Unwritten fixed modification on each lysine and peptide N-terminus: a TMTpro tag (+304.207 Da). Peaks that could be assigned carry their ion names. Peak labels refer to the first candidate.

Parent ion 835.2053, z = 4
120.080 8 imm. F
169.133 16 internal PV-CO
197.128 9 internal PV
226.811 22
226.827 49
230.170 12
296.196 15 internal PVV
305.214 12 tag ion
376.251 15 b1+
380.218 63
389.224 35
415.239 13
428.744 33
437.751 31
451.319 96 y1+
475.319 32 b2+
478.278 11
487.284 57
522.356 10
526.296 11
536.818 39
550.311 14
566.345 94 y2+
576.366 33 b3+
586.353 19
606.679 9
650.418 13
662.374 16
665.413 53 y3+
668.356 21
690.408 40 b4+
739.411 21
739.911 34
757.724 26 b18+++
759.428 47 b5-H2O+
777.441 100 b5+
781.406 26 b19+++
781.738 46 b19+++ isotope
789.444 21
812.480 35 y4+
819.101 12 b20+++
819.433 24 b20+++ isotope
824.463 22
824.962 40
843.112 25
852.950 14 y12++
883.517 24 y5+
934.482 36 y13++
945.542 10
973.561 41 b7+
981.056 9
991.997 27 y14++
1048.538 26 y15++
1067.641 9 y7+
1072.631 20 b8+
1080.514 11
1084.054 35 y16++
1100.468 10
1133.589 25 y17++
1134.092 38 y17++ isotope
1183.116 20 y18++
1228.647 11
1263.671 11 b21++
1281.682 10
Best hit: AVTNSPVVVALDYHNRDDALAFVDK
Conf.: 99%
Molecular formula: C137[13C]14H239N35[15N]4O45; Theoretical neutral mass: 3336.7963 Da; Error: -1.3 ppm; Share of listed intensity explained: 60%; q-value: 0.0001

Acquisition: Proteins were proteolysed with trypsin. Which instrument? Orbitrap Fusion Lumos.